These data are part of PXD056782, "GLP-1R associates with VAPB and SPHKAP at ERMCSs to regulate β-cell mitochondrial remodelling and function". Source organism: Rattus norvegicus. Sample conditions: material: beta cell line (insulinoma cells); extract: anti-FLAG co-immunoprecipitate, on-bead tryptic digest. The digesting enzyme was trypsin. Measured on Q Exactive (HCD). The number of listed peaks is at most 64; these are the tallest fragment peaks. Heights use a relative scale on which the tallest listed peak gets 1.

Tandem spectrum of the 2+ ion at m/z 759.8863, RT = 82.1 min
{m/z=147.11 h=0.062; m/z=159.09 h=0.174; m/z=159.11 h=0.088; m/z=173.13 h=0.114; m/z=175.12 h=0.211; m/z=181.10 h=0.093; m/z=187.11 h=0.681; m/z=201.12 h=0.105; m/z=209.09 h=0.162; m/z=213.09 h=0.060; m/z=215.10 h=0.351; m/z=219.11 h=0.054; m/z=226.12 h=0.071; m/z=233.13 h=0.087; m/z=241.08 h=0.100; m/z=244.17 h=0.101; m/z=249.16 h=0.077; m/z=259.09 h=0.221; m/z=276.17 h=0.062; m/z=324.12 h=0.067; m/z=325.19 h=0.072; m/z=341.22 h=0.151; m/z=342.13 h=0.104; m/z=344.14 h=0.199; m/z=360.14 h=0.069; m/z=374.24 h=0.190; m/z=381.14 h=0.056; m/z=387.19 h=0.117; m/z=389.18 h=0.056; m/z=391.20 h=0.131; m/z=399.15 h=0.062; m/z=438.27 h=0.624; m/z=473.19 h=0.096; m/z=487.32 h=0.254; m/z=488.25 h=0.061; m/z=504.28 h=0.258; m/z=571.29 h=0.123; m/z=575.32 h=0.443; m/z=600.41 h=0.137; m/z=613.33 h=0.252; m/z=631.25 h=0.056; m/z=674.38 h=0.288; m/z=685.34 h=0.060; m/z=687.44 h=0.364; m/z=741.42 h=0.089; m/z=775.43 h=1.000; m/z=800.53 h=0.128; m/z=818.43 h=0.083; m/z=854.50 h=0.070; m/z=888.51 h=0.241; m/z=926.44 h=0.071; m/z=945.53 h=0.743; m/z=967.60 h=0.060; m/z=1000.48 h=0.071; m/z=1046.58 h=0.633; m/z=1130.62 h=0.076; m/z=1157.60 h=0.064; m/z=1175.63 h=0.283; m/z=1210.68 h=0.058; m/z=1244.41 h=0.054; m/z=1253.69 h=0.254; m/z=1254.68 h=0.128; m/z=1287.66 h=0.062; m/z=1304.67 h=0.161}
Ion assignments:
175.12 → y1 +R
504.28 → y4 +SLE
575.32 → y5 +A
674.38 → y6 +V
775.43 → y7 +T
888.51 → y8 +I
945.53 → y9 +G
1046.58 → y10 +T
1175.63 → y11 +E
1304.67 → y12 +E
215.10 → b2 +DV
344.14 → b3 +E
473.19 → b4 +E
631.25 → b6 +TG
1157.60 → y11-H2O
926.44 → b9-H2O
187.11 → a2
173.13 → TV-CO internal
201.12 → TV internal
241.08 → EE-H2O internal
259.09 → EE internal
342.13 → EET-H2O internal
360.14 → EET internal
Match: DVEETGITVASLER
Match probability: 99%
Next best: nothing close
Precursor mass error: +0.5 ppm; Intensity explained: 56%; Cleavages seen: 10 of 13; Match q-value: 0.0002; Species: Rattus norvegicus; Measured neutral mass: 1517.758 Da